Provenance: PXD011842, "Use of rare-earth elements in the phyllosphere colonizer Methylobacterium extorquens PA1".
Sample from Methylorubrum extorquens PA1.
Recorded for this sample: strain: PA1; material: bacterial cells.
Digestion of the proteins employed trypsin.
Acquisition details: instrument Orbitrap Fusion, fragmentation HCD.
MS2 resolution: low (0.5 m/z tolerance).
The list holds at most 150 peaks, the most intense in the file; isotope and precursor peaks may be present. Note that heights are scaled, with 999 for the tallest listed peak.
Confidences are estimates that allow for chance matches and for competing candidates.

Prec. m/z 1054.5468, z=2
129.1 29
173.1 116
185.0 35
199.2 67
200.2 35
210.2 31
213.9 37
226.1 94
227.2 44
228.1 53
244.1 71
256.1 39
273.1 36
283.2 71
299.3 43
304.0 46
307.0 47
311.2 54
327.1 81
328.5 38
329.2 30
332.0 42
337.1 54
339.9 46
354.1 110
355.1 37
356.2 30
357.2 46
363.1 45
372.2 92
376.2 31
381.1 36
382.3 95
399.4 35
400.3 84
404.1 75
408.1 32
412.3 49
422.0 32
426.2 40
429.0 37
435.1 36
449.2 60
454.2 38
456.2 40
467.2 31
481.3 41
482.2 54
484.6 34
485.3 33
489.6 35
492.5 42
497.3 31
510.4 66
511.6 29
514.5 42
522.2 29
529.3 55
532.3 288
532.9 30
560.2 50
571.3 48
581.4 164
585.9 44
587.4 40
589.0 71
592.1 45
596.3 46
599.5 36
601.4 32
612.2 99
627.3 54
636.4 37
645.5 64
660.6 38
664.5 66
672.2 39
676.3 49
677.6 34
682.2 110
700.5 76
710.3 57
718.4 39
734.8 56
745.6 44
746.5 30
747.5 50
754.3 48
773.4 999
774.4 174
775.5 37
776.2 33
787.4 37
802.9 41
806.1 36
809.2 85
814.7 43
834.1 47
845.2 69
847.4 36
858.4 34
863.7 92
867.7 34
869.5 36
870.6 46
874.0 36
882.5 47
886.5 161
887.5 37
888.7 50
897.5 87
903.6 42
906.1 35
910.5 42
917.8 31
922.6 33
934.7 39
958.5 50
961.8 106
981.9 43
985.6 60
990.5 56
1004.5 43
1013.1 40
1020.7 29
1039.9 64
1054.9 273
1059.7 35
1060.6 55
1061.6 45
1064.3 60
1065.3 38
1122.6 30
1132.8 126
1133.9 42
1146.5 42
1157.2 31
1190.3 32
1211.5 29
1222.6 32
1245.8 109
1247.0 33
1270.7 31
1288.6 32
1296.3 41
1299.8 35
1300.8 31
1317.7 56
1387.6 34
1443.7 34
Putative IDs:
1. ATAGVAGATYIFVLPGSPGAC[+57.0215]K: almost certain, 99%
Modifications: carbamidomethylation on C21
Formula: C95H150N24O28S
Error: +0.9 ppm
Explained intensity: 34%
Backbone bonds with an ion: 11 of 21
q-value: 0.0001
Neutral mass: 2107.079 Da
Order not shown by the fragments: A1-T2, G4-V5, A6-T9, G16-S17, P18-K22
Ion assignments:
| m/z | ion |
|---|---|
| 129.1 | y1-H2O |
| 173.1 | b2 |
| 226.1 | b3-H2O |
| 244.1 | b3 |
| 283.2 | b4-H2O |
| 372.2 | a5 |
| 382.3 | b5-H2O |
| 400.3 | b5 |
| 532.3 | y5 |
| 581.4 | b8-H2O |
| 676.3 | y7 |
| 700.5 | b9 |
| 773.4 | y8 |
| 774.4 | y8 isotope |
| 869.5 | y9-NH3 |
| 886.5 | y9 |
| 887.5 | y9 isotope |
| 958.5 | b11-H2O |
| 985.6 | y10 |
| 1132.8 | y11 |
| 1133.9 | y11 isotope |
| 1222.6 | b13 |
| 1245.8 | y12 |